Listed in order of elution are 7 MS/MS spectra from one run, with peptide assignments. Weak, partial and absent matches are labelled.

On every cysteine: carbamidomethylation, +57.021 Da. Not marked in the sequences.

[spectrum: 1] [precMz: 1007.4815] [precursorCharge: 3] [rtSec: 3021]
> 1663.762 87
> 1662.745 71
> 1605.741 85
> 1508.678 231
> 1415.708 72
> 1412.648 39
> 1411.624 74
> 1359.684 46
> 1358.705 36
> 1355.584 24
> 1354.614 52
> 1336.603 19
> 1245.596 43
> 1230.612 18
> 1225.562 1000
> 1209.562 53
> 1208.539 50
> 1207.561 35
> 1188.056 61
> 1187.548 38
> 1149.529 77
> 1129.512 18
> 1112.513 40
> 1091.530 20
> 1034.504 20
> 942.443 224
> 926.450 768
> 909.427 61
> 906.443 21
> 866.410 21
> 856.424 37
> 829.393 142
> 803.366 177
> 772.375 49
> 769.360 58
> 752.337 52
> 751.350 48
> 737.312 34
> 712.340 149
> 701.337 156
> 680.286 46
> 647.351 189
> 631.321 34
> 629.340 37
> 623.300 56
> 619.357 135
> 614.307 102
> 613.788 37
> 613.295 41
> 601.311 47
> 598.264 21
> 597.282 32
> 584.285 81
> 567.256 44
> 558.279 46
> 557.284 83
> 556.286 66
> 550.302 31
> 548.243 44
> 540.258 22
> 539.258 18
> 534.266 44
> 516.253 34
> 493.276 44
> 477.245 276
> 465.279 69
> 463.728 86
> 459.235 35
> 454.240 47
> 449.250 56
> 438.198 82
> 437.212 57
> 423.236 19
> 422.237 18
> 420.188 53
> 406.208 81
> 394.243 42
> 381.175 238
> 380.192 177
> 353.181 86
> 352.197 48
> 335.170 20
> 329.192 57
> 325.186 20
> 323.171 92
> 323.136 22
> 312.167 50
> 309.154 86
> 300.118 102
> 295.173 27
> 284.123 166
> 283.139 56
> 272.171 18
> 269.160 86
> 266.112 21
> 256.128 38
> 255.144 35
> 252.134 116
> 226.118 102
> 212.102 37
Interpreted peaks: [(272.171, "y2 +PR"), (329.192, "y3 +G"), (557.284, "y5 +PM"), (614.307, "y6 +G"), (701.337, "y7 +S"), (772.375, "y8 +A"), (829.393, "y9 +G"), (926.450, "y10 +P"), (463.728, "y10^2+"), (1112.513, "y12 +GE"), (1225.562, "y13 +P[Oxidation]"), (1354.614, "y14 +E"), (1411.624, "y15 +G"), (1508.678, "y16 +P"), (1605.741, "y17 +P"), (803.366, "y17^2+"), (1662.745, "y18 +G"), (1187.548, "y25^2+"), (325.186, "b4"), (422.237, "b5 +P"), (647.351, "b8 +PGA"), (1230.612, "b14"), (1415.708, "b16 +QG"), (255.144, "y2-NH3"), (312.167, "y3-NH3"), (540.258, "y5-NH3"), (597.282, "y6-NH3"), (909.427, "y10-NH3"), (548.243, "y12-NH3^2+"), (1207.561, "y13-H2O"), (1208.539, "y13-NH3"), (1336.603, "y14-H2O"), (629.340, "b8-H2O"), (394.243, "a5"), (619.357, "a8"), (226.118, "internal PQ"), (252.134, "internal PGP"), (266.112, "internal PGE-H2O"), (283.139, "internal GPQ"), (284.123, "internal PGE"), (300.118, "internal GEP[Oxidation]"), (309.154, "internal GPPG"), (323.171, "internal PPGA"), (380.192, "internal PGPQ"), (381.175, "internal PPGE"), (406.208, "internal PGPPG"), (437.212, "internal PGPQG"), (477.245, "internal PGPPGA"), (584.285, "internal PGPQGF"), (1188.056, "y25^2+ M+1"), (1663.762, "y18 M+1")]
Proposed peptides: {"GLPGPPGAPGPQGFQGPPGEP[Oxidation]GEPGASGPMGPR": "99%"}
Molecular formula: C132H198N38O42S
Calculated mass: 3019.4247 Da
Protein: Collagen alpha-1(I) chain (COL1A1, P02452)
Observed mass: 3019.423 Da

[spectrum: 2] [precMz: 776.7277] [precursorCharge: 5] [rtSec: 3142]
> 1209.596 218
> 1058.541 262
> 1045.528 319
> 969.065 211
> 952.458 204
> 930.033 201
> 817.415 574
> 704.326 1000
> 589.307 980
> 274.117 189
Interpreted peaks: [(589.307, "y5"), (704.326, "y6 +D"), (817.415, "y7 +L"), (1045.528, "y9 +DL"), (274.117, "internal SW")]
Proposed peptides: {"YSWEWHSCHQHYHSMDEFSHYDLLDANTQR": "60%"}
Observed mass: 3878.602 Da

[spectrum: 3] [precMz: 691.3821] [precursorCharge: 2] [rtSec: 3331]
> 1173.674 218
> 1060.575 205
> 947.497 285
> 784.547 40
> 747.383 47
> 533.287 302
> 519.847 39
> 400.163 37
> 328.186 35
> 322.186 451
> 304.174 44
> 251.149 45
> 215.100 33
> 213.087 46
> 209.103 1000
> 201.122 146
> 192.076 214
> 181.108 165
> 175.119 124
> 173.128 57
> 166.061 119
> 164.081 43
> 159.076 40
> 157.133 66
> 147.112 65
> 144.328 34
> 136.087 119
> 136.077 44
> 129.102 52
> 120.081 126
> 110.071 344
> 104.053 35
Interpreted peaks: [(175.119, "y1 +R"), (533.287, "y4 +VMQ"), (747.383, "y6 +VD"), (947.497, "y8 +SL"), (1060.575, "y9 +L"), (1173.674, "y10 +L"), (209.103, "b2 +AH"), (322.186, "b3 +L"), (304.174, "b3-H2O"), (181.108, "a2"), (173.128, "internal LS-CO"), (201.122, "internal LS"), (251.149, "internal HL"), (328.186, "internal LVD"), (104.053, "immonium M"), (110.071, "immonium H")]
Proposed peptides: {"AHLLSLVDVMQR": "99%"}
Molecular formula: C60H104N18O17S
Calculated mass: 1380.7548 Da
Protein: von Willebrand factor (VWF, P04275)
Observed mass: 1380.750 Da

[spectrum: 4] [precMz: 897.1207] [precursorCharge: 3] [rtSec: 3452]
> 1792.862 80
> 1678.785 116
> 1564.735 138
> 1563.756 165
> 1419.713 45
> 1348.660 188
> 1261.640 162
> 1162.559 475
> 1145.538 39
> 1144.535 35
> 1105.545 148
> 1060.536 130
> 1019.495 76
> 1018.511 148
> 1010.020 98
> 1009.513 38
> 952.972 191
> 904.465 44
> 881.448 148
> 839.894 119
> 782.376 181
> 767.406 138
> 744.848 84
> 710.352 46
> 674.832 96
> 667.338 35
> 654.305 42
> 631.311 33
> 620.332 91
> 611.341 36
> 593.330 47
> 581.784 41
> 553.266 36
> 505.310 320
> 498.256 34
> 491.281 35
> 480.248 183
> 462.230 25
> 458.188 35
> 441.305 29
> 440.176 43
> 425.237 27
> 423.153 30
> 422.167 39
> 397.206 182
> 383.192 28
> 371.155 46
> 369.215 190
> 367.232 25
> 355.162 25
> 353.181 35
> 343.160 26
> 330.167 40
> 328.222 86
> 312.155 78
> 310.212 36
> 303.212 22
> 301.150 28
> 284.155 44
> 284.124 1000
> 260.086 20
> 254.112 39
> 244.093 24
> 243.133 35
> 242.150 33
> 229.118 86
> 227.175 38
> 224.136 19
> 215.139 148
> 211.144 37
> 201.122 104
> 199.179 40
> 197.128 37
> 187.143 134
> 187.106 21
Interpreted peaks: [(1018.511, "y9"), (312.155, "b3 +[Gln->pyro-Glu]-QSL"), (1162.559, "b11"), (581.784, "b11^2+"), (1261.640, "b12 +V"), (631.311, "b12^2+"), (1348.660, "b13 +S"), (674.832, "b13^2+"), (1009.513, "y18-NH3^2+"), (1144.535, "b11-H2O"), (1145.538, "b11-NH3"), (284.155, "a3")]
Proposed peptides: {"[Gln->pyro-Glu]-QSLSQAGEQIHVSLPLSQQVANESR": "60%"}
Observed mass: 2688.340 Da

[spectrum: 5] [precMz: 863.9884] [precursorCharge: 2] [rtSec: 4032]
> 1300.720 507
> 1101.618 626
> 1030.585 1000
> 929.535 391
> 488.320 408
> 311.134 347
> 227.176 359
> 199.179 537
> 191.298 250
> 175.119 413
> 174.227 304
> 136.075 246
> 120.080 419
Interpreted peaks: [(175.119, "y1 +R"), (488.320, "y4 +LLS"), (929.535, "y9"), (1030.585, "y10 +T"), (1101.618, "y11 +A"), (1300.720, "y13 +QA"), (227.176, "b2 +LL"), (199.179, "a2")]
Proposed peptides: {"LLEAQAATGGIVDLLSR": "90%"}
Molecular formula: C75H131N21O25
Calculated mass: 1725.9625 Da
Protein: Envoplakin (EVPL, Q92817)
Observed mass: 1725.962 Da

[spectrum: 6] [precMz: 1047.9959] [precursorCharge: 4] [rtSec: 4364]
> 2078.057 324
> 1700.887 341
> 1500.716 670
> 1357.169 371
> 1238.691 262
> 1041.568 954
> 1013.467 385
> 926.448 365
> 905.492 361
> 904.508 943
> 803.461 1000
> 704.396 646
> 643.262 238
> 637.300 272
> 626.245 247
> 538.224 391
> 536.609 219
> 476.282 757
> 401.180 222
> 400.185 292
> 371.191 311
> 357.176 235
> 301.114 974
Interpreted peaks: [(476.282, "y4"), (704.396, "y6 +VE"), (803.461, "y7 +V"), (904.508, "y8 +T"), (1041.568, "y9 +H"), (301.114, "b3 +NAD"), (400.185, "b4 +V"), (643.262, "b6 +NE"), (626.245, "b6-NH3"), (357.176, "internal NEL"), (371.191, "internal ELQ"), (538.224, "internal PDSTH")]
Proposed peptides: {"NADVNELQEIASEPDSTHVYNVAEFDLM[Oxidation]HTVVESLTR": "90%"}
Molecular formula: C179H278N48O66S
Calculated mass: 4187.9593 Da
Protein: Collagen alpha-1(XIV) chain (COL14A1, Q05707)
Observed mass: 4187.954 Da

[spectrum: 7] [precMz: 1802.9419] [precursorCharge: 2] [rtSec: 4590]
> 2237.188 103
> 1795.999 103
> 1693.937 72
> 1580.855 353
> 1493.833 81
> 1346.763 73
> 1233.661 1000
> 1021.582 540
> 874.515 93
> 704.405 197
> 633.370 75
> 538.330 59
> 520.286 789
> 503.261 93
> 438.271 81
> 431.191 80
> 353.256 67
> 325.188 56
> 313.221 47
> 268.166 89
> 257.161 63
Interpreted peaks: [(520.286, "y4"), (633.370, "y5 +I"), (704.405, "y6 +A"), (874.515, "y8 +AV"), (1021.582, "y9 +F"), (1233.661, "y11 +PD"), (1346.763, "y12 +I"), (1493.833, "y13 +F"), (1580.855, "y14 +S"), (1693.937, "y15 +I"), (503.261, "y4-NH3"), (268.166, "internal AVP"), (325.188, "internal GAVP"), (431.191, "internal PDFA"), (438.271, "internal PIGIG")]
Proposed peptides: {"GGAVPIGIGIGNADITEM[Oxidation]QTISFIPDFAVAIPTFR": "90%"}
Molecular formula: C164H258N40O49S
Calculated mass: 3603.8647 Da
Protein: Collagen alpha-3(VI) chain (COL6A3, P12111)
Observed mass: 3603.869 Da

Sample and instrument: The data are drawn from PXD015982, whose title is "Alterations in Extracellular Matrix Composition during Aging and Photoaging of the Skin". In terms of species, the sample is from Homo sapiens. Recorded for this sample: material: skin, hip. The peptides come from proteins digested with trypsin. Instrument | LTQ Orbitrap Velos.